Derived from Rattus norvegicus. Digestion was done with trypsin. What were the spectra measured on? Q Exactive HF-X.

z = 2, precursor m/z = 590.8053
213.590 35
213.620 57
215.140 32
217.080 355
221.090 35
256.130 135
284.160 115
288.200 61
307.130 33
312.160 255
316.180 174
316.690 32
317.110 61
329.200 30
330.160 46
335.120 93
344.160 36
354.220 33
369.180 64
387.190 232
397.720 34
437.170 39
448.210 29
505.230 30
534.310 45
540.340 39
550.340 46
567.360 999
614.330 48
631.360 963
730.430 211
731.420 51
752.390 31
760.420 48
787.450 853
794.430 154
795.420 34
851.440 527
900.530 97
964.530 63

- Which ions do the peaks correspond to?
  y2 +IR 288.200, y4 +VM[+15.9949] 534.310, y5 +P 631.360, y5²⁺ 316.180, y6 +Y 794.430, y6²⁺ 397.720, y7 +G 851.440, y8 +I 964.530, b2 +DT 217.080, b3 +I 330.160, b4 +G 387.190, y5-CH4SO 567.360, y5-NH3 614.330, y6-CH4SO 730.430, y7-CH4SO 787.450, y8-CH4SO 900.530, b3-H2O 312.160, b4-H2O 369.180, int TI 215.140, int GY 221.090

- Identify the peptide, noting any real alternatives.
  DTIGYPVM[+15.9949]IR
Estimated confidence: secure, 98%

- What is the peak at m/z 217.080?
  The ion b2 accounts for m/z 217.080: the first 2 residues (DT), charge 1+.

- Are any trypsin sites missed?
  No missed cleavages.